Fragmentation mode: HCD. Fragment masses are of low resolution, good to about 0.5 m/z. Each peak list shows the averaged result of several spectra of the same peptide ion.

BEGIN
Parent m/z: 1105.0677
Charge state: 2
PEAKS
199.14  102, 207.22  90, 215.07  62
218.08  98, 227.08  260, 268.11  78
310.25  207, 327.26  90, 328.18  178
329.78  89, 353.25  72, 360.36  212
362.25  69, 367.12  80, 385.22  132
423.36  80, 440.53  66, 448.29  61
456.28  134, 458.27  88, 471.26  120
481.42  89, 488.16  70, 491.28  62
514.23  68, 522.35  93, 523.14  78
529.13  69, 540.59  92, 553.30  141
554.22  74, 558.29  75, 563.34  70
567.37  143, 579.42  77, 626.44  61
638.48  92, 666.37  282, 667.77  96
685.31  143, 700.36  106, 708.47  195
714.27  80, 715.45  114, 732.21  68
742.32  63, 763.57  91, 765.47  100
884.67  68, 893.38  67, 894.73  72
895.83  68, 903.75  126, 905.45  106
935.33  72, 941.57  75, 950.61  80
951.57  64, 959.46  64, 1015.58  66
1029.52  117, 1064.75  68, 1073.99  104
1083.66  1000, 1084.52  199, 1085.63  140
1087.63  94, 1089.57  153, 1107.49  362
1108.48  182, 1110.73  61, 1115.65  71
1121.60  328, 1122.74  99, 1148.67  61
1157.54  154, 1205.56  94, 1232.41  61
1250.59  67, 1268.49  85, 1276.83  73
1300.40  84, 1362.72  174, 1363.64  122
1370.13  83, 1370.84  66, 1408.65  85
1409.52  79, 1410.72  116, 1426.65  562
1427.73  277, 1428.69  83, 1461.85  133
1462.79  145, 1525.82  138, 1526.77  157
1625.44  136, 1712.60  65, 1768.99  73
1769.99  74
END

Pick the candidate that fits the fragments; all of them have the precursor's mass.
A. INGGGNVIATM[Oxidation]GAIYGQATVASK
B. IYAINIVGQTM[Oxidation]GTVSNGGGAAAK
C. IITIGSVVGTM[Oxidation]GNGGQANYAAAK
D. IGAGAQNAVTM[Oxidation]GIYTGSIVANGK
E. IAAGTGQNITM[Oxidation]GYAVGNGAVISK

The answer is C.

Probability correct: 99%
What each peak is:
* 199.14 = a2
* 218.08 = y2
* 227.08 = b2
* 310.25 = b3-H2O
* 328.18 = b3
* 360.36 = y4
* 423.36 = b4-H2O
* 567.37 = b6-H2O
* 666.37 = b7-H2O
* 685.31 = y14++
* 708.47 = y7
* 763.57 = y16++
* 765.47 = b8-H2O
* 893.38 = y9
* 950.61 = y10
* 1064.75 = y11
* 1121.60 = y12
* 1122.74 = y12 isotope
* 1250.59 = y13-H2O
* 1268.49 = y13
* 1408.65 = y15-H2O
* 1409.52 = y15-H2O isotope
* 1426.65 = y15
* 1427.73 = y15 isotope
* 1525.82 = y16
* 1526.77 = y16 isotope
* 1768.99 = y19
* 1769.99 = y19 isotope